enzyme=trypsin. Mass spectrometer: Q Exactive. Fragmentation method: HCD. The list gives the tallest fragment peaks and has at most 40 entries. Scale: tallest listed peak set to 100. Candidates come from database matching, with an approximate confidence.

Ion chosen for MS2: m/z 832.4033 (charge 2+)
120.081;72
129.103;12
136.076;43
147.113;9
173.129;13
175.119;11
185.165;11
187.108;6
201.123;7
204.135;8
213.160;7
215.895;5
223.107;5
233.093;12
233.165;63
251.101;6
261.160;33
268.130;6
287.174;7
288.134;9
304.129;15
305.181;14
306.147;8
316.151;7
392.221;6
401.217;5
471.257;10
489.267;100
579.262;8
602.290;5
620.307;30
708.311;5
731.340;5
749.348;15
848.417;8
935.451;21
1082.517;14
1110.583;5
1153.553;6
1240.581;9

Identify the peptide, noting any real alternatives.
FLYSAFSVEMPSTGK
Confidence: 99%

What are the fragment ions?
  489.267 y5
  120.081 imm. F
  233.165 a2
  136.076 imm. Y
  261.160 b2
  620.307 y6
  935.451 y9
  749.348 y7
  305.181 y3
  1082.517 y10
  233.093 internal YS-H2O
  129.103 y1-H2O
  471.257 y5-H2O
  147.113 y1
  288.134 internal SAF-H2O
  1240.581 y12
  306.147 internal SAF
  848.417 y8
  204.135 y2
  287.174 y3-H2O
  316.151 internal SVE
  187.108 y2-NH3
  251.101 internal YS
  1153.553 y11
  602.290 y6-H2O
  731.340 y7-H2O
  223.107 internal YS-CO